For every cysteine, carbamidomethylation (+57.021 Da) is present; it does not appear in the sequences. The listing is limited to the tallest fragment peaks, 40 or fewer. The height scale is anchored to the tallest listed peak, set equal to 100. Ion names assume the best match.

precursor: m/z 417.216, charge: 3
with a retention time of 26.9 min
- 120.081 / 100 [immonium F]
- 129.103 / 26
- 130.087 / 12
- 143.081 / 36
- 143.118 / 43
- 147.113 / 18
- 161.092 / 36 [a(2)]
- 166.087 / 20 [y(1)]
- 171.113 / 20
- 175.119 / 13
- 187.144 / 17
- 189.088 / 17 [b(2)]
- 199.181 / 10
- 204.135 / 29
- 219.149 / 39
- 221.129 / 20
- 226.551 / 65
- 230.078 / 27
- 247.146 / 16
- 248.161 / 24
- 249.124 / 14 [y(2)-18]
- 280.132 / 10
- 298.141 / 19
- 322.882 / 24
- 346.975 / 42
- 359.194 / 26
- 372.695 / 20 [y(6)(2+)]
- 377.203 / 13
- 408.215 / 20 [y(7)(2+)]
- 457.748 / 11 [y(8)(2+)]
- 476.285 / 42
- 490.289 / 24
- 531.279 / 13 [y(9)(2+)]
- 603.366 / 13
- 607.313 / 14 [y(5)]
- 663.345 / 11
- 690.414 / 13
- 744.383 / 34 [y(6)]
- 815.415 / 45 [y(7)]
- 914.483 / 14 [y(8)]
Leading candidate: STFVAHRPSTF
Certainty: secure
Molecular formula: C57H84N16O16
Calculated monoisotopic mass: 1248.6251 Da
Cleavages seen: 6 of 10
Order not shown by the fragments: S1-T2, R7-T10

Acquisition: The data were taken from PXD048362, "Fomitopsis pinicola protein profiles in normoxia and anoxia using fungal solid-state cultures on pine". The sample was prepared from Fomitopsis pinicola. Proteolysis was carried out with trypsin. Measured on Orbitrap Exploris 480.